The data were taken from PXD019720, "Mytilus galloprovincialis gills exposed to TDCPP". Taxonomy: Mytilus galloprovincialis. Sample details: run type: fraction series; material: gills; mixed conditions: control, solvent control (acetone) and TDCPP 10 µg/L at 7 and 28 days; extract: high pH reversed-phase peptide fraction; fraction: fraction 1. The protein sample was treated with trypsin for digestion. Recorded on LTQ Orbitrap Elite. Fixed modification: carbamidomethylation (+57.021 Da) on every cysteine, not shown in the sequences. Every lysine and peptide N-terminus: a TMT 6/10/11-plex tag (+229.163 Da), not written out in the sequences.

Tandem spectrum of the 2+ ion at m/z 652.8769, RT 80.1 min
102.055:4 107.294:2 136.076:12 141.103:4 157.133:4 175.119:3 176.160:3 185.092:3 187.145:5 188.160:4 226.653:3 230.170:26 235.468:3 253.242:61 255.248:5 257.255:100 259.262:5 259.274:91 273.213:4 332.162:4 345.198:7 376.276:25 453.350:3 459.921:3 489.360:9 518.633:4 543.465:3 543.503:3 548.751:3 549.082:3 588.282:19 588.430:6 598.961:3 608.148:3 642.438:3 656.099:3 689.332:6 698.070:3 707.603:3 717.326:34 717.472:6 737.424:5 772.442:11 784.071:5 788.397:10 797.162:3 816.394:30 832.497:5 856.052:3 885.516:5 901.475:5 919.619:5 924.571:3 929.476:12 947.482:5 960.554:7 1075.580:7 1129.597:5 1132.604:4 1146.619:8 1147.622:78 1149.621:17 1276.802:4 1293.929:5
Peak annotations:
717.33 b4
816.39 b5
230.17 intact tag
376.28 y1
588.28 b3
929.48 b6
788.40 a5
489.36 y2
960.55 y6
345.20 b1
588.43 y3
689.33 a4
717.47 y4
832.50 y5
102.06 immonium E
Interpretation: DQDEVLK
Match confidence: near certain
Mods: only the fixed ones
Molecular formula: C51[13C]8H99N11[15N]2O19
Precursor error: +0.2 ppm
Intensity explained: 28%
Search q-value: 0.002
Observed mass: 1303.739 Da
Residues whose order the peaks leave open: none